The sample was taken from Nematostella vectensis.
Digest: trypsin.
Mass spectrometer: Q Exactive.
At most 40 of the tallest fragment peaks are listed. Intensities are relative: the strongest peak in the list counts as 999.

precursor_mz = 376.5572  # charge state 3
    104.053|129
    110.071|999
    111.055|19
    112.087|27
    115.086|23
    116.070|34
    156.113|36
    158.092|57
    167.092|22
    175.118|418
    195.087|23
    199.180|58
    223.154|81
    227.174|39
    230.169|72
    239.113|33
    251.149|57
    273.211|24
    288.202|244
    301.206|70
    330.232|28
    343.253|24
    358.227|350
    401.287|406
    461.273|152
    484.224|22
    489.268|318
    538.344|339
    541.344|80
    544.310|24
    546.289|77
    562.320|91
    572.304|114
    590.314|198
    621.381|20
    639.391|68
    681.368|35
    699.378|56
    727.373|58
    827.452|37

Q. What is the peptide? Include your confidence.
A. {"[+229.1629]-AGMTHILR": "confident"}

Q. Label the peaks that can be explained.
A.
110.071,immonium H
175.118,y1
401.287,y3
358.227,b2
538.344,y4
489.268,b3
288.202,y2
590.314,b4
461.273,a3
104.053,immonium M
572.304,b4-H2O
562.320,a4
223.154,internal HI-CO
230.169,cleaved tag
301.206,b1
639.391,y5
727.373,b5
199.180,internal IL-CO
158.092,y1-NH3
251.149,internal HI
699.378,a5
227.174,internal IL
827.452,y7
239.113,internal TH
330.232,a2
112.087,immonium R-NH3
273.211,a1
621.381,y5-H2O